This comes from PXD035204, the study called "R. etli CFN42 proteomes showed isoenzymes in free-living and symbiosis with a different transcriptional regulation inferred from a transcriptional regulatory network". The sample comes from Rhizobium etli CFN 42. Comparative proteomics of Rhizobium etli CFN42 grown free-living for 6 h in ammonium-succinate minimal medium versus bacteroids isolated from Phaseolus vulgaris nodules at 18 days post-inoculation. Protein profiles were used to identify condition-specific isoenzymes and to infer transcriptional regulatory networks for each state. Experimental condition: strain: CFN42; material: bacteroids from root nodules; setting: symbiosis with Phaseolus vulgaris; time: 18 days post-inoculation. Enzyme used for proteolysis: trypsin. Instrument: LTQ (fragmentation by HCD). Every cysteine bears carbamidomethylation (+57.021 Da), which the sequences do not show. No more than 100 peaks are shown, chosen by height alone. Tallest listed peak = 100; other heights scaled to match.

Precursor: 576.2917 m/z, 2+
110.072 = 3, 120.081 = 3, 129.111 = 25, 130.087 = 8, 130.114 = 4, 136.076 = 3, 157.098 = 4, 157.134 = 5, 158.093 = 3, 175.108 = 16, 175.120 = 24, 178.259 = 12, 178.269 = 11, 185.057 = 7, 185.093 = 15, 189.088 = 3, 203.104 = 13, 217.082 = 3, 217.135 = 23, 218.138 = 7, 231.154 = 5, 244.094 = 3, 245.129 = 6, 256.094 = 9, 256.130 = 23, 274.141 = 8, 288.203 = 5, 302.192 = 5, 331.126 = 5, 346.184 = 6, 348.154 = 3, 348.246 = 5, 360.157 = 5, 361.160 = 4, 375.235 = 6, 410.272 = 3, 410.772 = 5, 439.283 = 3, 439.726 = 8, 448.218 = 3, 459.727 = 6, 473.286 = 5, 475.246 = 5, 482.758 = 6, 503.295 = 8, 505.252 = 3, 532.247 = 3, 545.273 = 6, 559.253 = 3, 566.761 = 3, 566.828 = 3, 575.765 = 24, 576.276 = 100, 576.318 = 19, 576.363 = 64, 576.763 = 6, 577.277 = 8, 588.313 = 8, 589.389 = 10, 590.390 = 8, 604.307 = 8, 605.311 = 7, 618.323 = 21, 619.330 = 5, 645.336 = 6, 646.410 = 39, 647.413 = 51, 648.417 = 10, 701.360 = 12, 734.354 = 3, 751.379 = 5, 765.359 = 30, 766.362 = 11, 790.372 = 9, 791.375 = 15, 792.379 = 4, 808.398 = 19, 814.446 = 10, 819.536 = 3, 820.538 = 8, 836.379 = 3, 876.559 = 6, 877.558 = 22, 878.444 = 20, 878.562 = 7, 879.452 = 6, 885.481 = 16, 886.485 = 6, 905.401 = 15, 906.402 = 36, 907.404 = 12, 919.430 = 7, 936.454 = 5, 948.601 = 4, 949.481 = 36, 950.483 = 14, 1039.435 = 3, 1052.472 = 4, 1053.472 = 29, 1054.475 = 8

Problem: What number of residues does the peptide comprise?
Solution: 10 amino acid residues.

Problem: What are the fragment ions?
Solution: [(158.093, "y1-NH3"), (175.108, "a2"), (175.120, "y1"), (185.093, "b2-H2O"), (203.104, "b2"), (256.130, "b3-H2O"), (274.141, "b3"), (288.203, "y2"), (331.126, "internal DQS"), (375.235, "y3"), (439.726, "y7++"), (475.246, "y8++"), (503.295, "y4"), (618.323, "y5"), (619.330, "y5 13C"), (701.360, "y6-CH4SO"), (765.359, "y6"), (766.362, "y6 13C"), (814.446, "y7-CH4SO"), (878.444, "y7"), (879.452, "y7 13C"), (885.481, "y8-CH4SO"), (886.485, "y8-CH4SO 13C"), (949.481, "y8"), (950.483, "y8 13C")]

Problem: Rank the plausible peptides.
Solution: TTALM[Oxidation]DQSIR
Confidence in the match: very high

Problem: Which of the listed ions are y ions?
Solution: y1, y2, y3, y4, y5, y6, y7 and y8.

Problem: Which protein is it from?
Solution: Ubiquinone biosynthesis hydroxylase protein (NXC12_CH02056, A0AAN1BGH4), residues 43 to 52; it is shared, with other genes numbering 1.

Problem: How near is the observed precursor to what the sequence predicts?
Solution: Using the theoretical m/z of 576.2899, one obtains an error of +3.1 ppm.